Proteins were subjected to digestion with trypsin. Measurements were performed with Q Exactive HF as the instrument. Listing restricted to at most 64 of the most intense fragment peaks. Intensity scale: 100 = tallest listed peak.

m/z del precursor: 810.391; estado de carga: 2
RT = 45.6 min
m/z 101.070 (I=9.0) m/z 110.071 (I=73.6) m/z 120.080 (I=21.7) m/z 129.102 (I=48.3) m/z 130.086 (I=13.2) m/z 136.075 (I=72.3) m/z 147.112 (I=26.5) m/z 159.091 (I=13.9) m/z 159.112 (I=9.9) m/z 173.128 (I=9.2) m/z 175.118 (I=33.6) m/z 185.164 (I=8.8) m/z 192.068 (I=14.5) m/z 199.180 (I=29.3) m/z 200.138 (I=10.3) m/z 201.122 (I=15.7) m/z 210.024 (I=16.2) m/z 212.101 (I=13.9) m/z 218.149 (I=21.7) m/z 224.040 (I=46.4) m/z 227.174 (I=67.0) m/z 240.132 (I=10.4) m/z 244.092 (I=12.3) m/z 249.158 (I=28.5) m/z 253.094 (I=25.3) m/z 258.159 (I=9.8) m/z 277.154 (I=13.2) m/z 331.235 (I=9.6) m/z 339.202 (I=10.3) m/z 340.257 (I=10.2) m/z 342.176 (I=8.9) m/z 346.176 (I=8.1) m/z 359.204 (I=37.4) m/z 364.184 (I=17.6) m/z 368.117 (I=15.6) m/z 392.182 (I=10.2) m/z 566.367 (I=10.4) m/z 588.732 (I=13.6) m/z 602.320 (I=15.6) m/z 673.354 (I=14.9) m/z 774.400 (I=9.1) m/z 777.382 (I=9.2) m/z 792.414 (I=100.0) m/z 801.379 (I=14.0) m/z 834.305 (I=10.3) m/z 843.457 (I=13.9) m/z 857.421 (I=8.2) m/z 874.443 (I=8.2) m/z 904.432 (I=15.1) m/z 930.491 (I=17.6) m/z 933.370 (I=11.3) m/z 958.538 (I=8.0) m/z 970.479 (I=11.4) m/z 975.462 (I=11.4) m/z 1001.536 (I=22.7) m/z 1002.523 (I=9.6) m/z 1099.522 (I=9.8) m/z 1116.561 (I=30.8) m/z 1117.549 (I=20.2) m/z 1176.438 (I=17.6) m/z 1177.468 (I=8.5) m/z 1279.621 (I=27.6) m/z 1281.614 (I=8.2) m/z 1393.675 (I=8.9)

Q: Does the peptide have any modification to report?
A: No modification to report.

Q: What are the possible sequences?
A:
1. HDDMYTAVNELIAK	0.99

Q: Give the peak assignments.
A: 110.071 Imm-H, 129.102 y1-18, 130.086 y1-17, 136.075 Imm-Y, 147.112 y1, 200.138 y2-18, 201.122 y2-17, 218.149 y2, 253.094 b2, 331.235 y3, 368.117 b3, 588.732 b10^2, 801.379 precursor-18^2, 834.305 b7, 933.370 b8, 958.538 y9, 1176.438 b10

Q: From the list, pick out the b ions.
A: b2, b3, b7, b8 and b10.

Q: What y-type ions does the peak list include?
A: y1, y2, y3 and y9.